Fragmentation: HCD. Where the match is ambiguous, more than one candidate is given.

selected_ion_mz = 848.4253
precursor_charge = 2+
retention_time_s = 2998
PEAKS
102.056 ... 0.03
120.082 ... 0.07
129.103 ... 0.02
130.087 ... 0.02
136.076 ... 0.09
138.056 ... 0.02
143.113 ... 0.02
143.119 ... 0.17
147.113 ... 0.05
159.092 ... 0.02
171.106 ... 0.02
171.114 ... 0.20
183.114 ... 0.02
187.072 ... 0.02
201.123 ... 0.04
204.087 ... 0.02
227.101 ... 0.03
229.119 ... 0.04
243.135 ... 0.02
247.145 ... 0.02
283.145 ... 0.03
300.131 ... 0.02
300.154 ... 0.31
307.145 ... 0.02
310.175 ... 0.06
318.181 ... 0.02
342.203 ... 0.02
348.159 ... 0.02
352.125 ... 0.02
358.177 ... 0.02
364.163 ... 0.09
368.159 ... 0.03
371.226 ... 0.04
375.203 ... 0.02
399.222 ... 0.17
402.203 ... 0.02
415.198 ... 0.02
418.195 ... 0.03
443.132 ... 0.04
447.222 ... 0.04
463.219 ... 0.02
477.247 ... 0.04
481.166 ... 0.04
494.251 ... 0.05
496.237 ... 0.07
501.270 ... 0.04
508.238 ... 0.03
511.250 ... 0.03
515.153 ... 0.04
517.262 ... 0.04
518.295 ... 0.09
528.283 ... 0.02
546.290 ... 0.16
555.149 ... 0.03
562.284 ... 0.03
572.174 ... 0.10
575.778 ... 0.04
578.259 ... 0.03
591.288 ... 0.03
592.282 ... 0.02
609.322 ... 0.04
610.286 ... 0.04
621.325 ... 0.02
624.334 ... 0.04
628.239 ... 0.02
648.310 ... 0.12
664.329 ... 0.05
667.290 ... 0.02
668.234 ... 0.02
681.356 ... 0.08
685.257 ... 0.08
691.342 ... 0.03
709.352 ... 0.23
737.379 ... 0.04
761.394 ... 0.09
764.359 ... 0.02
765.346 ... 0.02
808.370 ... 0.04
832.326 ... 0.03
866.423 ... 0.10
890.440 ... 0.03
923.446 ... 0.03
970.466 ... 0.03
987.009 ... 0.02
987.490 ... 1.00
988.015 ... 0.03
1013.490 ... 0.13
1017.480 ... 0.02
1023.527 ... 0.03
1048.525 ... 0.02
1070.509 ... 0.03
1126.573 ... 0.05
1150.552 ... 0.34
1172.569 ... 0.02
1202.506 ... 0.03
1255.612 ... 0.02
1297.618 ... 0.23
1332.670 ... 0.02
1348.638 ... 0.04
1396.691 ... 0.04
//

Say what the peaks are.
147.11 y1 +K, 307.15 y2 +C(+57.02), 364.16 y3 +G, 477.25 y4 +I, 591.29 y5 +N, 648.31 y6 +G, 761.39 y7 +L, 890.44 y8 +E, 987.49 y9 +P, 494.25 y9++, 1150.55 y10 +Y, 575.78 y10++, 1297.62 y11 +F, 1396.69 y12 +V, 171.11 b2 +GL, 300.15 b3 +E, 399.22 b4 +V, 546.29 b5 +F, 709.35 b6 +Y, 1048.53 b9 +PEL, 1332.67 b12 +GNI, 129.10 y1-H2O, 130.09 y1-NH3, 970.47 y9-NH3, 528.28 b5-H2O, 691.34 b6-H2O, 143.12 a2, 371.23 a4, 518.30 a5, 681.36 a6, 201.12 EV-CO internal, 227.10 PE internal, 229.12 EV internal, 243.14 LE internal, 247.15 VF internal, 342.20 LEV internal, 511.25 PELGN internal, 624.33 PELGNI internal, 102.06 Imm-E, 120.08 Imm-F, 136.08 Imm-Y

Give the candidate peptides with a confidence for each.
#1 GLEVFYPELGNIGC(+57.02)K [confident]